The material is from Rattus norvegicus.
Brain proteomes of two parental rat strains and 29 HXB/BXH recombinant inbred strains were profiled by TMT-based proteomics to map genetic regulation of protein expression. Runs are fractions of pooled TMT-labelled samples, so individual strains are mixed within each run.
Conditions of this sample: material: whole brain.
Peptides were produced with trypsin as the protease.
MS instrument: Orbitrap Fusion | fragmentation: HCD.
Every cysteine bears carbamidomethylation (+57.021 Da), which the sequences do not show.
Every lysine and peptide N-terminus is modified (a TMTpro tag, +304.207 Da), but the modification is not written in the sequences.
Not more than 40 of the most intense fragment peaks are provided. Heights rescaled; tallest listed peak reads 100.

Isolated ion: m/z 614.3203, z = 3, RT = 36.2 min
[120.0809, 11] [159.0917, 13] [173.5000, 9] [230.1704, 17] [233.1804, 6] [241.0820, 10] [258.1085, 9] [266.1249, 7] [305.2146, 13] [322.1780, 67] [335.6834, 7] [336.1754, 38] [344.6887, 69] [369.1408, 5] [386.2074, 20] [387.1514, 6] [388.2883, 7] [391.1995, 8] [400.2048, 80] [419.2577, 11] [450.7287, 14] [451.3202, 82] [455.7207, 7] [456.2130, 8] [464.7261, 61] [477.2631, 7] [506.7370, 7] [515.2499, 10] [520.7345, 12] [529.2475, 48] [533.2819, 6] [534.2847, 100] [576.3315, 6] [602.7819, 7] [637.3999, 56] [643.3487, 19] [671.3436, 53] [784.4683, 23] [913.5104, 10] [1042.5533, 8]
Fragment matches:
451.3202,y1
637.3999,y2
784.4683,y3
913.5104,y4
1042.5533,y5
419.2577,b1
534.2847,b2
671.3436,b3
336.1754,b3++
400.2048,b4++
464.7261,b5++
529.2475,b6++
602.7819,b7++
391.1995,b4-H2O++
455.7207,b5-H2O++
456.2130,b5-NH3++
520.7345,b6-NH3++
643.3487,a3
258.1085,internal-QE
266.1249,internal-HQ
369.1408,internal-QEE-H2O
387.1514,internal-QEE
120.0809,Imm-F
159.0917,Imm-W
305.2146,intact tag
Possible identities:
* NDHQEEFWK: 99%
Error: -0.6 ppm
Backbone bonds with an ion: 8 of 8
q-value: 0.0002
Protein match: Aminopeptidase B (Rnpep, O09175)
Position in protein: 582-590
Measured neutral mass: 1839.939 Da